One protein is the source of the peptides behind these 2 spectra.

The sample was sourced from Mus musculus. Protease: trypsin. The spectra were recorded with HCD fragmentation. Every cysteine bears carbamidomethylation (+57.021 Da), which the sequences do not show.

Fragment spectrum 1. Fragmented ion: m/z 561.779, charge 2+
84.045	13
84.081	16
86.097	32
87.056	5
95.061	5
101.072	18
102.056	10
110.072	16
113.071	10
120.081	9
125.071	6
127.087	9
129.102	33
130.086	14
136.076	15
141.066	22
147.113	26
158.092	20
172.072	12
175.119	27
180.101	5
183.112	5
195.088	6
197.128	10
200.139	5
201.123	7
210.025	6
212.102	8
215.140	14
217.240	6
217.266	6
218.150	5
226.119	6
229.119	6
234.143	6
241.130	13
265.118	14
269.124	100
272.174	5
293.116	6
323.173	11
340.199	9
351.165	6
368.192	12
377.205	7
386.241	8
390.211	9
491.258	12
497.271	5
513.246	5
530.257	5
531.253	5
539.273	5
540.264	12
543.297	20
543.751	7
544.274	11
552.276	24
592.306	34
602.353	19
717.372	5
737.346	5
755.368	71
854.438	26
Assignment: [Delta:H(2)C(2)]-GGQVYTTNTR, 90%
Fragment ions:
- b3, 269.12
- y6, 755.37
- y5, 592.31
- y1, 175.12
- y7, 854.44
- b2, 141.07
- y1-NH3, 158.09
- Imm-Q, 101.07
- Imm-Y, 136.08
- int YT, 265.12
- b1, 84.05
- a3, 241.13
- b4, 368.19
- y4, 491.26
- a2, 113.07
- a4, 340.20
- y3, 390.21
- b4-NH3, 351.17
- b5, 531.25
- b5-H2O, 513.25
- Imm-N, 87.06

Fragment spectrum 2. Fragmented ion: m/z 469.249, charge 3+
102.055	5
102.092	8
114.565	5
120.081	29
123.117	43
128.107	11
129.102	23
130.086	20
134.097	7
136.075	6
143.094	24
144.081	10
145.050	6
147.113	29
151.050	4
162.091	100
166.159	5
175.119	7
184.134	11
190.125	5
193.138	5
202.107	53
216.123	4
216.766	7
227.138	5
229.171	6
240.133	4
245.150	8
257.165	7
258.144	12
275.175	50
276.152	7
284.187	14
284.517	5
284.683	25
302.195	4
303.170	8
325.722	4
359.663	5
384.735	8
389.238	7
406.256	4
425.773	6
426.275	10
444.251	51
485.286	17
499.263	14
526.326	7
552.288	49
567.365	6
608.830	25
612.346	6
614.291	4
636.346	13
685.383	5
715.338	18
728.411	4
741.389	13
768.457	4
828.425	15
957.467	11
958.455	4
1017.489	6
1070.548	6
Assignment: [Acetyl]-FLTDLRNDIEK, 85%
Fragment ions:
- a1, 162.09
- y7++, 444.25
- a2, 275.18
- y9++, 552.29
- Imm-F, 120.08
- y1, 147.11
- y10++, 608.83
- y1-H2O, 129.10
- y1-NH3, 130.09
- int DLRN, 499.26
- y2-H2O, 258.14
- b2, 303.17
- y3, 389.24
- y2, 276.15
- b8, 1017.49
- Imm-E, 102.06

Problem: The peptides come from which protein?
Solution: SEC24 homolog D, COPII coat complex component (Sec24d, Q6NXL1).

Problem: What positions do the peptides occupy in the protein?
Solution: GGQVYTTNTR (279-288), FLTDLRNDIEK (673-683).

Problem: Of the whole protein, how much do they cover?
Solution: 21 of 1032 residues (2%).